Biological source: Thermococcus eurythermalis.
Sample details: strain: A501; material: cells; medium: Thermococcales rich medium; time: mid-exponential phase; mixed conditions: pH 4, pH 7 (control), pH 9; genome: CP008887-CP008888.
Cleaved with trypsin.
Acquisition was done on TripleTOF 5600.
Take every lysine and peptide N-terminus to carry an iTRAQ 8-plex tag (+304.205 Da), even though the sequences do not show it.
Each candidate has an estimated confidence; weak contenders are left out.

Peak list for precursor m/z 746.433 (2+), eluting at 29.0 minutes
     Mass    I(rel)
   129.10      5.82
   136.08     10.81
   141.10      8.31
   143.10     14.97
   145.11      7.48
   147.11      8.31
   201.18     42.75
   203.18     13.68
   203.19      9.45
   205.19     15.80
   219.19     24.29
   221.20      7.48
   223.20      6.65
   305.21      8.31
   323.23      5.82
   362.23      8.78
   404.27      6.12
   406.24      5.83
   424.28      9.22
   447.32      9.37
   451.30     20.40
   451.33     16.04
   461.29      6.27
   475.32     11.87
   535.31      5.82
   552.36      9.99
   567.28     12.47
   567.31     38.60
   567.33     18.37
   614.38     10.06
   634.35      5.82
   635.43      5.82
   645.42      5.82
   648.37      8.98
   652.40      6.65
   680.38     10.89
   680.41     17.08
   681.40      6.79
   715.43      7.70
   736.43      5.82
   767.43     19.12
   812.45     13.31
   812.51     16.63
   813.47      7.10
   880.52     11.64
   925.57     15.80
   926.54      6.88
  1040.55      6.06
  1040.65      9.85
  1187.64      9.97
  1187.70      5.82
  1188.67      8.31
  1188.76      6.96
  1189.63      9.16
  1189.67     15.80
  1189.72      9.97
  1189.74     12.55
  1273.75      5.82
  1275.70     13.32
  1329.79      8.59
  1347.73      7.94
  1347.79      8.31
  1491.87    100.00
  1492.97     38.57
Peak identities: 1491.87 is precursor; 567.31 is b2; 812.51 is y4; 451.33 is y1; 925.57 is y5; 680.38 is b3; 136.08 is imm Y; 552.36 is y2; 424.28 is a1; 305.21 is tag ion; 715.43 is y3; 652.40 is a3
Proposed sequence: FDLPYTK
Confidence: 99%
Modified residues: only the fixed ones; Elemental formula: C57[13C]14H110N14[15N]2O18; Share of listed intensity explained: 30%; Bond coverage: 5 of 6; Source protein: Fucose isomerase (TEU_05720, A0A097QTQ1)